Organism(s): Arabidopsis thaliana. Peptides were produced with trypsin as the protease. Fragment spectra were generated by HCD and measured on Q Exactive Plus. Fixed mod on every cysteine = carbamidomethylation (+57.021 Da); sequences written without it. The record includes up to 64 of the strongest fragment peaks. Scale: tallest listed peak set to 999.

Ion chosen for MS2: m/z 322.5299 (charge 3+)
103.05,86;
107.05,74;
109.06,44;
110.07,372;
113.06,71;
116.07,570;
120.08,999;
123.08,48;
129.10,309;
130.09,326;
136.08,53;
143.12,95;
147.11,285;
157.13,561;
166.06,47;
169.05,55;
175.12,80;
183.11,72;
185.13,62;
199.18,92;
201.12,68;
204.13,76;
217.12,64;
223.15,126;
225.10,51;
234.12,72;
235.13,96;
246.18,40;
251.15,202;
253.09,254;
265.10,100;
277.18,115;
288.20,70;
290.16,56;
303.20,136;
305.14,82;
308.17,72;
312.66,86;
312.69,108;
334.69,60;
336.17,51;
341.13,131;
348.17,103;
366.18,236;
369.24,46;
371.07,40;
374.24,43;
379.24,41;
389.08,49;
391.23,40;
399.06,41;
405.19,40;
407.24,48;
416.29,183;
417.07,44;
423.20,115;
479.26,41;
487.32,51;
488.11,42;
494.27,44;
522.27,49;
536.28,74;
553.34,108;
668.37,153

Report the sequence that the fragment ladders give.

The precursor ion (m/z 322.5299, charge 3+) has a neutral mass of 964.568 Da.

The y series is read from the C-terminus and starts from water plus a proton (19.018):
y1 147.11: +128.09 = K
y2 246.18: +99.07 = V
y3 303.20: +57.02 = G
y4 416.29: +113.09 = L/I
y5 553.34: +137.05 = H
y6 668.37: +115.03 = D
Whole peptide (MH+) minus the last y ion: 297.21 = a stretch of undetermined residues

Partial sequence: <297.21>DHLGVK. I and L are not distinguished.

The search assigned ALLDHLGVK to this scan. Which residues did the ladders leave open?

- ALL: calculated 297.205, observed 297.21
Calculated mass 964.571 Da; observed 964.568 Da.

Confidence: 99%
Peak identities: 110.07 imm. H | 129.10 y1-H2O | 130.09 y1-NH3 | 147.11 y1 | 157.13 a2 | 185.13 b2 | 246.18 y2 | 277.18 y5++ | 303.20 y3 | 308.17 int HLG | 334.69 y6++ | 366.18 int LDH | 391.23 y7++ | 407.24 int HLGV | 416.29 y4 | 423.20 int DHLG | 479.26 int LLDH | 553.34 y5 | 668.37 y6